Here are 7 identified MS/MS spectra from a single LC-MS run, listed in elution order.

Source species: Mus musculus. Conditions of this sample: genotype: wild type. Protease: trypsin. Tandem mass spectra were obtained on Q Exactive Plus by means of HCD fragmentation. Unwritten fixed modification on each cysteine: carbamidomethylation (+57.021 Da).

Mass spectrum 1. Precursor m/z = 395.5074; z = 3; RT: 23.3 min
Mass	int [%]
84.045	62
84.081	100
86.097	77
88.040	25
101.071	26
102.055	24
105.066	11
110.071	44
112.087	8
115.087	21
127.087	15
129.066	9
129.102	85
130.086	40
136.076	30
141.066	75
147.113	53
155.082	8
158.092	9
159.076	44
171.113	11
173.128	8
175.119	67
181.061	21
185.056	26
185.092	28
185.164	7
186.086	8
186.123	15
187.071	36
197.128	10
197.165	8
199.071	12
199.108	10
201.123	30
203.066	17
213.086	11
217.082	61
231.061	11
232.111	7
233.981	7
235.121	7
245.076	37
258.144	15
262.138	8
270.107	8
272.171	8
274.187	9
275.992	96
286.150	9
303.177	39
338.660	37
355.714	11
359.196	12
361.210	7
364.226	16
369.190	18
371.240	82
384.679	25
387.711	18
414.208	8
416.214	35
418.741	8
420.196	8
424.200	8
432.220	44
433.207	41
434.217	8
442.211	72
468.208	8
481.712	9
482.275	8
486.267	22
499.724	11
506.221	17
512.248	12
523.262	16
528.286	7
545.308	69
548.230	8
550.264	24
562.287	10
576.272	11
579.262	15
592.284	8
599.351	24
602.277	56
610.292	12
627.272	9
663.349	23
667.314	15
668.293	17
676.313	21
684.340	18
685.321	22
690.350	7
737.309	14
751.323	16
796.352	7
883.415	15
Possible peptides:
  SGLTCSMWDK (good, 90%)
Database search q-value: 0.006
Residues the ladder does not order: S1-L3, C5-S6
Ions assigned:
* 147.113 = y1 +K
* 262.138 = y2 +D
* 579.262 = y4 +MW
* 258.144 = b3 +SGL
* 359.196 = b4 +T
* 737.309 = b7 +CSM
* 129.102 = y1-H2O
* 130.086 = y1-NH3
* 84.081 = Imm-K-NH3
* 86.097 = Imm-L/I
* 88.040 = Imm-D

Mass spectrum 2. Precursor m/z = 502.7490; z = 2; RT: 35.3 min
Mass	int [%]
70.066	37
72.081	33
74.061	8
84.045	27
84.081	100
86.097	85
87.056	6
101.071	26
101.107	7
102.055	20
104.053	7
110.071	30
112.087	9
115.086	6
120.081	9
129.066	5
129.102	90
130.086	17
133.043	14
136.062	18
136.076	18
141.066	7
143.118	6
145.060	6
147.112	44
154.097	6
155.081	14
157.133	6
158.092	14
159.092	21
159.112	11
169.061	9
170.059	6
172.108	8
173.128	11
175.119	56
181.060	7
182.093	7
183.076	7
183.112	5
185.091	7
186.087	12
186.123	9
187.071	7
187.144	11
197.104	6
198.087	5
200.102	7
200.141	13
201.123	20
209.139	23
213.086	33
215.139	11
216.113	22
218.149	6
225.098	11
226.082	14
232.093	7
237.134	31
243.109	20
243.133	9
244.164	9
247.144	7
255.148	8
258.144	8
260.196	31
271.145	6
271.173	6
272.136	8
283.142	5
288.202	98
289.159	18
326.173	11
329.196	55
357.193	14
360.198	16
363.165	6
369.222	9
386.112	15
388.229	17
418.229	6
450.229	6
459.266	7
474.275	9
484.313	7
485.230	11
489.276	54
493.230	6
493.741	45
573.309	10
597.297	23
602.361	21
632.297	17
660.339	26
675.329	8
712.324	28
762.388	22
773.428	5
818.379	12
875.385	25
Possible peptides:
  QNCLTVNR (firm, 99%)
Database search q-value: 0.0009
Residues the ladder does not order: Q1-N2
Ions assigned:
* 175.119 = y1 +R
* 289.159 = y2 +N
* 388.229 = y3 +V
* 489.276 = y4 +T
* 602.361 = y5 +L
* 762.388 = y6 +C
* 243.109 = b2 +QN
* 158.092 = y1-NH3
* 272.136 = y2-NH3
* 225.098 = b2-H2O
* 226.082 = b2-NH3
* 386.112 = b3-NH3
* 101.071 = a1
* 493.741 = precursor-H2O^2+
* 72.081 = Imm-V
* 74.061 = Imm-T
* 84.045 = Imm-Q-NH3
* 86.097 = Imm-L/I
* 87.056 = Imm-N
* 112.087 = Imm-R-NH3
* 133.043 = Imm-C(cam)
Probably co-isolated: SGSLSNVAGGR [z=2] - b2 145.060, b3 232.093, y4 360.198, y5 459.266, y6 573.309, y7 660.339, y8 773.428

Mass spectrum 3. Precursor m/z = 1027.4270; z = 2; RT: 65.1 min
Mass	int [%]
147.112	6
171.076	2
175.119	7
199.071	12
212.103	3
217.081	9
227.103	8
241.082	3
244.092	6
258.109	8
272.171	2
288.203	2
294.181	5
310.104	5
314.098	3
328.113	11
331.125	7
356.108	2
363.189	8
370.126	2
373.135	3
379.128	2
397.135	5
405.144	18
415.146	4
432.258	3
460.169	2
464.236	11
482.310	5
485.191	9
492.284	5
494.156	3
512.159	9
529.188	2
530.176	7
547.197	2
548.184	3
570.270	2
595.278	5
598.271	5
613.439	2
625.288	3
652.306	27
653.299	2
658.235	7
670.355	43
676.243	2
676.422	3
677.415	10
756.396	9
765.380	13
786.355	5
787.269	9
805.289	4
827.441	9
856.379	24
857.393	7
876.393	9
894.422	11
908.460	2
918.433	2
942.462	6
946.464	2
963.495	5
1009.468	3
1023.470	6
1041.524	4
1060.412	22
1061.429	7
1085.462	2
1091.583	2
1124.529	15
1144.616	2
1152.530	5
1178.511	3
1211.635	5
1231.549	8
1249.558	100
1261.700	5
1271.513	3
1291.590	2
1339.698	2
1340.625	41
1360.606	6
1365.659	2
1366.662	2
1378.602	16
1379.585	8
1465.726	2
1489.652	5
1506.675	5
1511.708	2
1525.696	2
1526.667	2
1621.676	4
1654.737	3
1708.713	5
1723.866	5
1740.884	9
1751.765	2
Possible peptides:
  ESESDQEPEEEIGMTSEK (firm, 99%)
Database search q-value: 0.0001
Residues the ladder does not order: E1-S2, S16-E17
Ions assigned:
* 147.112 = y1 +K
* 363.189 = y3 +SE
* 464.236 = y4 +T
* 595.278 = y5 +M
* 652.306 = y6 +G
* 765.380 = y7 +I
* 894.422 = y8 +E
* 1023.470 = y9 +E
* 1152.530 = y10 +E
* 1249.558 = y11 +P
* 625.288 = y11^2+
* 1378.602 = y12 +E
* 1506.675 = y13 +Q
* 1621.676 = y14 +D
* 1708.713 = y15 +S
* 217.081 = b2 +ES
* 548.184 = b5 +ESD
* 676.243 = b6 +Q
* 805.289 = b7 +E
* 1231.549 = y11-H2O
* 1360.606 = y12-H2O
* 1489.652 = y13-NH3
* 199.071 = b2-H2O
* 328.113 = b3-H2O
* 415.146 = b4-H2O
* 530.176 = b5-H2O
* 658.235 = b6-H2O
* 787.269 = b7-H2O
* 227.103 = internal EP
* 244.092 = internal DQ
* 258.109 = internal QE
* 331.125 = internal SDQ
* 373.135 = internal DQE
* 460.169 = internal ESDQ
* 485.191 = internal EPEE
* 598.271 = internal PEEEI

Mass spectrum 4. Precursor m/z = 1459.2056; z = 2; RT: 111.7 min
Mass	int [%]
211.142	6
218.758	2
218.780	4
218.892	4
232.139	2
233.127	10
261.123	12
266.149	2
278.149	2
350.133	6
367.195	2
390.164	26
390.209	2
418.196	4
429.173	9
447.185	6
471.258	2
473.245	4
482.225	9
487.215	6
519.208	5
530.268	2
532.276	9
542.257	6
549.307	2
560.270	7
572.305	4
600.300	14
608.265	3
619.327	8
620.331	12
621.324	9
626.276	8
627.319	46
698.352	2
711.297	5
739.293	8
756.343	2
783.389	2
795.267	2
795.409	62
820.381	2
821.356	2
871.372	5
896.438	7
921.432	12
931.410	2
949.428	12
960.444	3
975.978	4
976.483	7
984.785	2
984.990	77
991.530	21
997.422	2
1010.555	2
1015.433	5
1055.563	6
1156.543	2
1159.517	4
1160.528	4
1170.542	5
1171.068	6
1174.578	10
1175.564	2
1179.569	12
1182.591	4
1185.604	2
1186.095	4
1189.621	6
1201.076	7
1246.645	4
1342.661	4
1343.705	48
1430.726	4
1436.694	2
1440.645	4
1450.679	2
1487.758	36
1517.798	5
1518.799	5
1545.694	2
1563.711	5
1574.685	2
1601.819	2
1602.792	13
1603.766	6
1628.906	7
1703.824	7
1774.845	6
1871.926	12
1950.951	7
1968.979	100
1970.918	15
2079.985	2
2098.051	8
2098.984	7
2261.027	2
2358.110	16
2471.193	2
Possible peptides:
  EGYPLPYEPPATDGSPGPTPVPAPGPGSGR (firm, 99%)
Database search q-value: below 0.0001
Residues the ladder does not order: E1-Y3, P6-Y7, P18-T19, P20-V21, P26-S28, G29-R30
Ions assigned:
* 232.139 = y2 +GR
* 473.245 = y5 +PGS
* 530.268 = y6 +G
* 627.319 = y7 +P
* 698.352 = y8 +A
* 795.409 = y9 +P
* 991.530 = y11 +PV
* 1189.621 = y13 +PT
* 1246.645 = y14 +G
* 1343.705 = y15 +P
* 1430.726 = y16 +S
* 1487.758 = y17 +G
* 1602.792 = y18 +D
* 1703.824 = y19 +T
* 1774.845 = y20 +A
* 1871.926 = y21 +P
* 1968.979 = y22 +P
* 984.990 = y22^2+
* 2098.051 = y23 +E
* 2358.110 = y25 +PY
* 1179.569 = y25^2+
* 2471.193 = y26 +L
* 350.133 = b3 +EGY
* 447.185 = b4 +P
* 560.270 = b5 +L
* 820.381 = b7 +PY
* 949.428 = b8 +E
* 1574.685 = b15
* 1950.951 = y22-H2O
* 975.978 = y22-H2O^2+
* 976.483 = y22-NH3^2+
* 2079.985 = y23-H2O
* 1171.068 = y25-NH3^2+
* 429.173 = b4-H2O
* 542.257 = b5-H2O
* 931.410 = b8-H2O
* 532.276 = a5
* 921.432 = a8
* 1450.679 = precursor-NH3^2+
* 211.142 = internal PL
* 233.127 = internal YP-CO
* 261.123 = internal YP
* 266.149 = internal PPA
* 367.195 = internal PPAT
* 390.164 = internal PYE
* 471.258 = internal YPLP
* 482.225 = internal PPATD
* 487.215 = internal PYEP
* 600.300 = internal PLPYE

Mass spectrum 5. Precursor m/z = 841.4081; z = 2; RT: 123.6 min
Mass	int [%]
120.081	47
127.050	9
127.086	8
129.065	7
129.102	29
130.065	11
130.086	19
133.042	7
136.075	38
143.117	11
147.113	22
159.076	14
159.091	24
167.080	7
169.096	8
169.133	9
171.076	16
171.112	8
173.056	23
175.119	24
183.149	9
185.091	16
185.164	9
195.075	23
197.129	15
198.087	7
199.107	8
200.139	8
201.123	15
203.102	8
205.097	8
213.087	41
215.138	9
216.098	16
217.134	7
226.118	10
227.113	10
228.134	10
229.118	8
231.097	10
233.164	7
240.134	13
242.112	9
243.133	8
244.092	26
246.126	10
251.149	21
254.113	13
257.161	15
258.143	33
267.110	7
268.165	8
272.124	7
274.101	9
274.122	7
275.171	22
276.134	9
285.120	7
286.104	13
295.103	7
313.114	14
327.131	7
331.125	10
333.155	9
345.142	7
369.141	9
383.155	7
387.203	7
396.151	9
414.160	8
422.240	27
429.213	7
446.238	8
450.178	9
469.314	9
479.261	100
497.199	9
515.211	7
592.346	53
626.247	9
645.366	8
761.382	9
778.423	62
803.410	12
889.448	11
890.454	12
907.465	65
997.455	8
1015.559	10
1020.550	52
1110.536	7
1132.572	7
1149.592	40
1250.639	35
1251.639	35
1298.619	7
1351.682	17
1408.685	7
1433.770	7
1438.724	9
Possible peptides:
  GDASTTEIEWLGFQK (firm, 99%)
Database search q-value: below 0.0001
Residues the ladder does not order: G1-D2
Ions assigned:
* 147.113 = y1 +K
* 275.171 = y2 +Q
* 422.240 = y3 +F
* 479.261 = y4 +G
* 592.346 = y5 +L
* 778.423 = y6 +W
* 907.465 = y7 +E
* 1020.550 = y8 +I
* 1149.592 = y9 +E
* 1250.639 = y10 +T
* 1351.682 = y11 +T
* 1438.724 = y12 +S
* 173.056 = b2 +GD
* 244.092 = b3 +A
* 331.125 = b4 +S
* 129.102 = y1-H2O
* 130.086 = y1-NH3
* 257.161 = y2-H2O
* 258.143 = y2-NH3
* 889.448 = y7-H2O
* 1132.572 = y9-NH3
* 313.114 = b4-H2O
* 414.160 = b5-H2O
* 515.211 = b6-H2O
* 216.098 = a3
* 143.117 = internal LG-CO
* 159.076 = internal AS
* 171.112 = internal LG
* 185.091 = internal TT-H2O
* 203.102 = internal TT
* 205.097 = internal GF
* 213.087 = internal TE-H2O
* 215.138 = internal EI-CO
* 231.097 = internal TE
* 243.133 = internal EI
* 274.101 = internal DAS
* 276.134 = internal FQ
* 333.155 = internal GFQ
* 429.213 = internal IEW
* 446.238 = internal LGFQ
* 120.081 = Imm-F
* 159.091 = Imm-W
* 890.454 = y7-H2O M+1
* 1251.639 = y10 M+1

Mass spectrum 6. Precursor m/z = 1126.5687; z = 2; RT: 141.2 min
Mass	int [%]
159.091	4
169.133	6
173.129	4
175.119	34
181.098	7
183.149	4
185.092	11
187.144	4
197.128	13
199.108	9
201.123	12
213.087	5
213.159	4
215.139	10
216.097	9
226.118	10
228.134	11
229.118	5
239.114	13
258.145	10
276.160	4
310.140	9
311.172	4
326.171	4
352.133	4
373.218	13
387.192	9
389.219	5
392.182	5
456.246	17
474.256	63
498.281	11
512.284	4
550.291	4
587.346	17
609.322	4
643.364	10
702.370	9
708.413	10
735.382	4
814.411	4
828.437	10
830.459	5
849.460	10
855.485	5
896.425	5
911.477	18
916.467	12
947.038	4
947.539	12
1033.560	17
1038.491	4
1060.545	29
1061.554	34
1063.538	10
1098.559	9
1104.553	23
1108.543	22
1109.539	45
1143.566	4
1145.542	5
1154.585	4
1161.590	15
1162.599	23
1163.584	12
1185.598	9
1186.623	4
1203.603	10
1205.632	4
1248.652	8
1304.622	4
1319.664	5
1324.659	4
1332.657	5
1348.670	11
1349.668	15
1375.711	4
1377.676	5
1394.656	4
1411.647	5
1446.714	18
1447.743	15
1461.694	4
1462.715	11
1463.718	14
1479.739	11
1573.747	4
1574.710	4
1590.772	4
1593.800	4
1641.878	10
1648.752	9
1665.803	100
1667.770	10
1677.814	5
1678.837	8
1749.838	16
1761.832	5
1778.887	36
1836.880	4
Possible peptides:
  RNLNPIFNESFAFDIPTEK (good, 95%)
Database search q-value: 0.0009
Residues the ladder does not order: R1-N4, P5-I6, N8-E9, A12-F13, P16-T17, E18-K19
Ions assigned:
* 276.160 = y2 +EK
* 474.256 = y4 +PT
* 587.346 = y5 +I
* 702.370 = y6 +D
* 1154.585 = y10
* 498.281 = b4
* 708.413 = b6 +PI
* 855.485 = b7 +F
* 1098.559 = b9 +NE
* 1185.598 = b10 +S
* 1332.657 = b11 +F
* 1665.803 = b14 +AFD
* 1778.887 = b15 +I
* 258.145 = y2-H2O
* 456.246 = y4-H2O
* 1648.752 = b14-NH3
* 1761.832 = b15-NH3
* 326.171 = internal DIP

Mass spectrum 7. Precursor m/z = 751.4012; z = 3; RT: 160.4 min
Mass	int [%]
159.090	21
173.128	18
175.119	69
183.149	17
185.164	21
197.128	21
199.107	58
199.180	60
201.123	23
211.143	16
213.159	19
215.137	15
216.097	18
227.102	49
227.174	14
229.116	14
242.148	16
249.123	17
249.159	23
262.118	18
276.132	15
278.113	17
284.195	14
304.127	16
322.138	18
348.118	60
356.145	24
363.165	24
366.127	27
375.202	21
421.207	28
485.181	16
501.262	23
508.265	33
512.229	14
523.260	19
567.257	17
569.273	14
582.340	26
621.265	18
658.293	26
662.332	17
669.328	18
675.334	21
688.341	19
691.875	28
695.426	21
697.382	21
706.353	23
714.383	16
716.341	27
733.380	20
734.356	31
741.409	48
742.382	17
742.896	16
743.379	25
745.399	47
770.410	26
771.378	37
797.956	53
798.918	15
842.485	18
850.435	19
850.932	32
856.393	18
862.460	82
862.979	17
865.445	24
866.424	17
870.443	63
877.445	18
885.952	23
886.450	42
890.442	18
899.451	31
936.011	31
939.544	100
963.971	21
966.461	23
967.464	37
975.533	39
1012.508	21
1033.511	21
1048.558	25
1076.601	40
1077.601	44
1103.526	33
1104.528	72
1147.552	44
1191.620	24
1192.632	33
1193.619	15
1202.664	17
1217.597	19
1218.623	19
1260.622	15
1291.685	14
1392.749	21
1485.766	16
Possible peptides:
  (pyro)-QNRFEIVYNLLSLRFNSR (firm, 99%)
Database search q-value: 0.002
Residues the ladder does not order: Q1-R3, F4-E5, L11-R14, F15-S17
Ions assigned:
* 175.119 = y1 +R
* 523.260 = y4 +FNS
* 691.875 = y11^2+
* 741.409 = y12^2+ +V
* 797.956 = y13^2+ +I
* 936.011 = y15^2+ +FE
* 658.293 = b5
* 771.378 = b6 +I
* 870.443 = b7 +V
* 1033.511 = b8 +Y
* 1147.552 = b9 +N
* 1260.622 = b10 +L
* 662.332 = y5-NH3
* 862.460 = y7-NH3
* 975.533 = y8-NH3
* 1202.664 = y10-NH3
* 512.229 = b4-NH3
* 743.379 = a6
* 745.399 = precursor-H2O^3+